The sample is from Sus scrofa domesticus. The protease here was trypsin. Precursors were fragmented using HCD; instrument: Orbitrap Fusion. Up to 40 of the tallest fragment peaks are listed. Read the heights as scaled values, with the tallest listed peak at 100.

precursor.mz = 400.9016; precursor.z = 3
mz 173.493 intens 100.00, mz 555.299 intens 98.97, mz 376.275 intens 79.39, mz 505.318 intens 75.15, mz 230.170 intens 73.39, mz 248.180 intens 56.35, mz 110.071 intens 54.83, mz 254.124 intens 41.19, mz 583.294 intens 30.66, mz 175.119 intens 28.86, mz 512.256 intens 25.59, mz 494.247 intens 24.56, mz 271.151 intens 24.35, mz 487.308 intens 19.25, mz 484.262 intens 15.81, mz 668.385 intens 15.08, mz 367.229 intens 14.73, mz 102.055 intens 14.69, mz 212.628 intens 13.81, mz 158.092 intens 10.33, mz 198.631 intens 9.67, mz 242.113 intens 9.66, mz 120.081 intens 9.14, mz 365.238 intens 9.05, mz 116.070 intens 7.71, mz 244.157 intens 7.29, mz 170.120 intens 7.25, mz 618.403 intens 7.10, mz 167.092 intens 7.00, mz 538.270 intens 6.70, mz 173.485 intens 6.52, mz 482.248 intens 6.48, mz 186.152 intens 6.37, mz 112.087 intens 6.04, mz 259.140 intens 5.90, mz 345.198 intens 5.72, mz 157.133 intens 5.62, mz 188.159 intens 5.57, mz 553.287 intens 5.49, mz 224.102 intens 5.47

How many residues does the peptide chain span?
9 amino acid residues.

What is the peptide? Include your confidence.
NRPGSALEK(tmt), 99%

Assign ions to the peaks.
376.275: y(1)
505.318: y(2)
618.403: y(3)
271.151: b(2)
512.256: b(5)
583.294: b(6)
487.308: y(2)-H2O
244.157: y(2)-H2O^2
254.124: b(2)-NH3
494.247: b(5)-H2O
484.262: a(5)
555.299: a(6)
224.102: PGS-H2O internal
242.113: PGS internal
102.055: immonium E
112.087: immonium R-NH3
230.170: intact tag

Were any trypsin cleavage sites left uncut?
The peptide contains none.

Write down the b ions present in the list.
b2, b5 and b6.